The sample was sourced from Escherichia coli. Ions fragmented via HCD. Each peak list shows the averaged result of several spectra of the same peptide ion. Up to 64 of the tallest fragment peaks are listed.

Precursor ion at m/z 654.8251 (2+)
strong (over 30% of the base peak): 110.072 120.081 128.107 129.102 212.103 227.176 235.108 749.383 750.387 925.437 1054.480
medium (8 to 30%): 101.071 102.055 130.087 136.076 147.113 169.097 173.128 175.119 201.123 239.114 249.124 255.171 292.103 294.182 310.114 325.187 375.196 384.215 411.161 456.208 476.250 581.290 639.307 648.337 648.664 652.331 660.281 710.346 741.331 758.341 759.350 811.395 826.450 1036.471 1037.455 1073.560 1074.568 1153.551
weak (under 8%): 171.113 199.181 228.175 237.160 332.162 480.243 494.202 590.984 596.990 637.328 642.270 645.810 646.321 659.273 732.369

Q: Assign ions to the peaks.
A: imm(E) (102.055), a1 (128.107), imm(Y) (136.076), y1 (175.119), a2 (227.176), a2 13C (228.175), b2-H2O (237.160), b2 (255.171), y3 (375.196), b3 (384.215), y4 (476.250), b4-H2O (480.243), b5-H2O (581.290), y5 (639.307), b6-H2O (652.331), y6 (710.346), y7 (811.395), y8 (925.437), y9-H2O (1036.471), y9-NH3 (1037.455), y9 (1054.480), y10 (1153.551)

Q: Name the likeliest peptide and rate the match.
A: [+42.0106]-IVENTAYTAER
Certainty: high, 99%